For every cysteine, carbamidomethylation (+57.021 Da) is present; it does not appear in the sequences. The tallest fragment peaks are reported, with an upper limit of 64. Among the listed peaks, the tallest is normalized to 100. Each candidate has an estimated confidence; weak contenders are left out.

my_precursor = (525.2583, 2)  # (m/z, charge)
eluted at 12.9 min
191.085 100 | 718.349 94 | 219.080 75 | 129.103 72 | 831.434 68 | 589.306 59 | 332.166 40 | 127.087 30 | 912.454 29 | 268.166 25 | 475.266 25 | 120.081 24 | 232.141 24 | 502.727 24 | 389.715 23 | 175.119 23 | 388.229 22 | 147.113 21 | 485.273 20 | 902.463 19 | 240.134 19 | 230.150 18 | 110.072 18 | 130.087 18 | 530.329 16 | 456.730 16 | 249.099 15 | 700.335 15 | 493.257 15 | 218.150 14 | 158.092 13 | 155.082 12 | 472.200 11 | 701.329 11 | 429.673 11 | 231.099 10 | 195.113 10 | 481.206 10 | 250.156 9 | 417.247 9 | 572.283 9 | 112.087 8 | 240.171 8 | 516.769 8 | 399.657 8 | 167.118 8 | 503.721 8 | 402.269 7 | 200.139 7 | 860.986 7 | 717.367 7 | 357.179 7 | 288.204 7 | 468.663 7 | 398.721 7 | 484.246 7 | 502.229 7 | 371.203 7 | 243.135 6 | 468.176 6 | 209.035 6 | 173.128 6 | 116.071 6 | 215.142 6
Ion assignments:
mz,ion
175.119,y1 +R
232.141,y2 +G
388.229,y4 +GV
475.266,y5 +S
589.306,y6 +N
718.349,y7 +E
831.434,y8 +L
902.463,y9 +A
219.080,b2 +M[Oxidation]A
332.166,b3 +L
158.092,y1-NH3
371.203,y4-NH3
572.283,y6-NH3
700.335,y7-H2O
701.329,y7-NH3
155.082,b2-CH4SO
268.166,b3-CH4SO
191.085,a2
493.257,prec-CH4SO^2+
243.135,int LE
357.179,int LEN
112.087,imm(R-NH3)
Best hit: M[Oxidation]ALENSGVGR
ID confidence: near certain, 99%
PTMs: oxidation on M1 | Chemical formula: C41H72N14O16S | Monoisotopic mass: 1048.4971 Da | Precursor mass error: +4.7 ppm | Matched intensity: 54% | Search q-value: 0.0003 | Order not fixed by the main ion series: G7-V8

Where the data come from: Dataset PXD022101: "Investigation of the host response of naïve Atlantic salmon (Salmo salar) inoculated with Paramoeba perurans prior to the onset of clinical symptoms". This sample is of Salmo salar origin. Enzyme used for proteolysis: trypsin. MS instrument: Q Exactive | fragmentation: HCD.